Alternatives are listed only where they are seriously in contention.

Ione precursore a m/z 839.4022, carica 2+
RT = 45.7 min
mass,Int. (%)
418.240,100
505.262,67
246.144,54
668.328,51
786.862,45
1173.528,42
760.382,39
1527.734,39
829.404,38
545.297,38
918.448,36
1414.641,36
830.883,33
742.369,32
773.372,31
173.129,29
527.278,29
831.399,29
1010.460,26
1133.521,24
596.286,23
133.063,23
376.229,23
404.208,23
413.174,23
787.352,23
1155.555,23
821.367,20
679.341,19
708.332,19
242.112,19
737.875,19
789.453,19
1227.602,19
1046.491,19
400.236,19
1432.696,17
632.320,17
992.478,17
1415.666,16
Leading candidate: TVSSGISGASYYTGTLN
ID confidence: 99%
Lower-ranked matches: none in contention
PTMs: none; Precursor error: +0.3 ppm; Share of listed intensity explained: 58%; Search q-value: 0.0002; Specificity: one end was not made by the enzyme; Stretches of unproven order: T1-I6, G8-A9, G14-T15
Fragment ions: 133.063 (y1), 246.144 (y2), 404.208 (y4), 505.262 (y5), 668.328 (y6), 831.399 (y7), 1046.491 (y10), 1133.521 (y11), 545.297 (b6), 632.320 (b7), 760.382 (b9), 1010.460 (b11), 1173.528 (b12), 527.278 (b6-H2O), 742.369 (b9-H2O), 829.404 (b10-H2O), 992.478 (b11-H2O), 1414.641 (b15-H2O), 1527.734 (b16-H2O), 173.129 (a2), 830.883 (p-NH3 2+)

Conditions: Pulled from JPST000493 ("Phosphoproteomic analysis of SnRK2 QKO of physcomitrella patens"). The sample: organism: Physcomitrella patens. Digestion: trypsin. Data acquired on TripleTOF 5600.